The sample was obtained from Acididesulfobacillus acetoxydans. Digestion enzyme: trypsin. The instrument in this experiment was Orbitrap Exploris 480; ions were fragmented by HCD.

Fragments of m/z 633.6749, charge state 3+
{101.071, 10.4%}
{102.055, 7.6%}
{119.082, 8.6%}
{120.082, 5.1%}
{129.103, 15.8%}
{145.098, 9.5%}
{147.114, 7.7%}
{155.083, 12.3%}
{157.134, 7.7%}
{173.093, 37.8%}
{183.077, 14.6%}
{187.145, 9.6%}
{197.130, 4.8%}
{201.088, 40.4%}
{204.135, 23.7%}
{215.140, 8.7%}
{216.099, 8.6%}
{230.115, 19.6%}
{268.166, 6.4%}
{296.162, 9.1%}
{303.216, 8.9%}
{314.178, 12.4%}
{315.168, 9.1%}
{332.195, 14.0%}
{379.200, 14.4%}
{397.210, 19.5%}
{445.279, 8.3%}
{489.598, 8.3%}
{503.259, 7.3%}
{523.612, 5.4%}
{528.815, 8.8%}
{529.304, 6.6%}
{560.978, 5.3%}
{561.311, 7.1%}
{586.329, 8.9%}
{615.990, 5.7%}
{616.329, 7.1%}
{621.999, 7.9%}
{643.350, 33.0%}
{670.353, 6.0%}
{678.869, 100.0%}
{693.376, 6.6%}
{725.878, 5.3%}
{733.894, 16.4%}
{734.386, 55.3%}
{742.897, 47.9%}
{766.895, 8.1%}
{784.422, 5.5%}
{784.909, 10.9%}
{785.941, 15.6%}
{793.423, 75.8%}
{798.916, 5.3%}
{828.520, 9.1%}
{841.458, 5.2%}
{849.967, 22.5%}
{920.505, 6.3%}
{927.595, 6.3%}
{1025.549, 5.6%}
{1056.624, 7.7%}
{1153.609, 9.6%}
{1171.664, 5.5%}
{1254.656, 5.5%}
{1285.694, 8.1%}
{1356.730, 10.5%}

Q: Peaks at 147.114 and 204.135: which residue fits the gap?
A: Gap: 57.021 | Match: glycine (G) | Residue mass: 57.021

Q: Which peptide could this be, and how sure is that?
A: EALTQANDEVNRILQGK (99%)

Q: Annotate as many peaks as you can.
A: 678.87 [y12^2+]; 793.42 [y14^2+]; 734.39 [y13-NH3^2+]; 742.90 [y13^2+]; 201.09 [b2]; 173.09 [a2]; 643.35 [y11^2+]; 204.14 [y2]; 849.97 [y15^2+]; 230.12 [internal TQ]; 397.21 [b4-H2O]; 733.89 [y13-H2O^2+]; 129.10 [y1-H2O]; 183.08 [b2-H2O]; 332.20 [y3]; 784.91 [y14-NH3^2+]; 1356.73 [y12]; 101.07 [imm(Q)]; 187.15 [internal LT-CO]; 315.17 [y3-NH3]; 296.16 [b3-H2O]; 586.33 [y10^2+]; 528.82 [y9^2+]; 215.14 [internal LT]; 445.28 [y4]; 1285.69 [y11]; 147.11 [y1]; 1056.62 [y9]; 102.06 [a1]; 670.35 [y12-NH3^2+]; 841.46 [y15-NH3^2+]; 197.13 [internal LT-H2O]

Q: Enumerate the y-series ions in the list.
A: y1, y2, y3, y4, y9, y10, y11, y12, y13, y14 and y15.

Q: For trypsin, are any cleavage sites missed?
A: The sequence shows 1: after R12.

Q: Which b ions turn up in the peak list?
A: b2.

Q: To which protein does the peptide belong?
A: Family 1 extracellular solute-binding protein (DEACI_1562, A0A8S0W7L6), residues 419 to 435.